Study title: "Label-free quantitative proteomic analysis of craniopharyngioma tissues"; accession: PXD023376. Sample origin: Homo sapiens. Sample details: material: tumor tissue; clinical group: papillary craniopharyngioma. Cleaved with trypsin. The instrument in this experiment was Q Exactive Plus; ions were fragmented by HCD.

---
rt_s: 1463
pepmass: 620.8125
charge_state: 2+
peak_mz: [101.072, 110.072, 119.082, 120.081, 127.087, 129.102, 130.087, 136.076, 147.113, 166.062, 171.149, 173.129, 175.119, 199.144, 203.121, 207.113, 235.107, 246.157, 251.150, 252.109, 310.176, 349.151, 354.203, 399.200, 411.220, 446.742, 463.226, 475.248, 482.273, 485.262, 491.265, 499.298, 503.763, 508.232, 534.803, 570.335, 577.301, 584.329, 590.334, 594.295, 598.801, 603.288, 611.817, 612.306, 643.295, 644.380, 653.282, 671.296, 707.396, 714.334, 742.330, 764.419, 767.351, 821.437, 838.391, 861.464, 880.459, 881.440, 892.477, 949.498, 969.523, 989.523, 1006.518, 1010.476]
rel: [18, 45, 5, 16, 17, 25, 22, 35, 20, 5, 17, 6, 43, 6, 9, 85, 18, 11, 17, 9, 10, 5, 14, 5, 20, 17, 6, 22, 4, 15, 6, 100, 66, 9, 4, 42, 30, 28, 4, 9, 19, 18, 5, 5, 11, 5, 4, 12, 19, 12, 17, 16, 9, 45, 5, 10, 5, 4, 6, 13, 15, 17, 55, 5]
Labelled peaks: 175.119 [y1], 246.157 [y2], 499.298 [y5], 570.335 [y6], 707.396 [y7], 354.203 [y7(2+)], 764.419 [y8], 821.437 [y9], 411.220 [y9(2+)], 892.477 [y10], 446.742 [y10(2+)], 949.498 [y11], 475.248 [y11(2+)], 1006.518 [y12], 503.763 [y12(2+)], 577.301 [y13(2+)], 235.107 [b2], 349.151 [b4], 671.296 [b8], 742.330 [b9], 482.273 [y5-NH3], 653.282 [b8-H2O], 207.113 [a2], 643.295 [a8], 714.334 [a9], 612.306 [parent-NH3(2+)], 252.109 [internal-GGH], 110.072 [imm H], 120.081 [imm F]
Proposed sequence: SFGGAGGHAPGVAR
Confidence in the match: firm, 99%
Next best: nothing close
Modified residues: none
Mass error: -0.3 ppm
Intensity explained: 65%
Backbone bonds with an ion: 11 of 13
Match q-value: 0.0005
Protein match: Heterogeneous nuclear ribonucleoprotein M (HNRNPM, P52272)